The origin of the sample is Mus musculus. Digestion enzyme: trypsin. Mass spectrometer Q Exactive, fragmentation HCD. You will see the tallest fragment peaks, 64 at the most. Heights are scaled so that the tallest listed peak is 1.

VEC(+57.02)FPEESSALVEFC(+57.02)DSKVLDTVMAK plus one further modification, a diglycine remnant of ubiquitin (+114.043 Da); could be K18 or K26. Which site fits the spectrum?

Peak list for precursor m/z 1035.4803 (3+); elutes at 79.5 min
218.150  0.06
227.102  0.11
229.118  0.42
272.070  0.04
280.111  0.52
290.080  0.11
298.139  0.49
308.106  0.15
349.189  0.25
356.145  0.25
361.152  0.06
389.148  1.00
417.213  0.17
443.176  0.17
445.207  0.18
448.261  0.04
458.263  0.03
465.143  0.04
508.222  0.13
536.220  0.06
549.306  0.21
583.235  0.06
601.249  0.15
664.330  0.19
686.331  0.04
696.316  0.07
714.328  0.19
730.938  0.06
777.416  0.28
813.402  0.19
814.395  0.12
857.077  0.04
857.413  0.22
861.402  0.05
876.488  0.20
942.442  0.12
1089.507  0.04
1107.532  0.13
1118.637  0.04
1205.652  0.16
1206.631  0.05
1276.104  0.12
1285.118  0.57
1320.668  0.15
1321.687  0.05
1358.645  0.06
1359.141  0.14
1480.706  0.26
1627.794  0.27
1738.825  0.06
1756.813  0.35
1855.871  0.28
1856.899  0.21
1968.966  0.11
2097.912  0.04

K18 bears the modification, and the peptide is VEC(+57.02)FPEESSALVEFC(+57.02)DSK(+114.04)VLDTVMAK. K18 accounts for y3 at 349.189, y5 at 549.306 and y7 at 777.416, which K26 cannot do.

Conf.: firm
Fragment matches: 218.150 -> y2, 349.189 -> y3, 448.261 -> y4, 549.306 -> y5, 664.330 -> y6, 777.416 -> y7, 876.488 -> y8, 1118.637 -> y9, 1205.652 -> y10, 1320.668 -> y11, 1480.706 -> y12, 1627.794 -> y13, 814.395 -> y13^2, 1756.813 -> y14, 1855.871 -> y15, 1968.966 -> y16, 1107.532 -> y19^2, 1285.118 -> y22^2, 1358.645 -> y23^2, 229.118 -> b2, 389.148 -> b3, 536.220 -> b4, 1738.825 -> y14-18, 1276.104 -> y22-18^2, 361.152 -> a3, 508.222 -> a4, 227.102 -> internal-PE, 272.070 -> internal-EC(+57.02)-18, 280.111 -> internal-C(+57.02)F-28, 290.080 -> internal-EC(+57.02), 308.106 -> internal-C(+57.02)F, 356.145 -> internal-PEE, 443.176 -> internal-PEES, 445.207 -> internal-DSK(+114.04), 601.249 -> internal-PEESSA, 1359.141 -> y23^2 iso1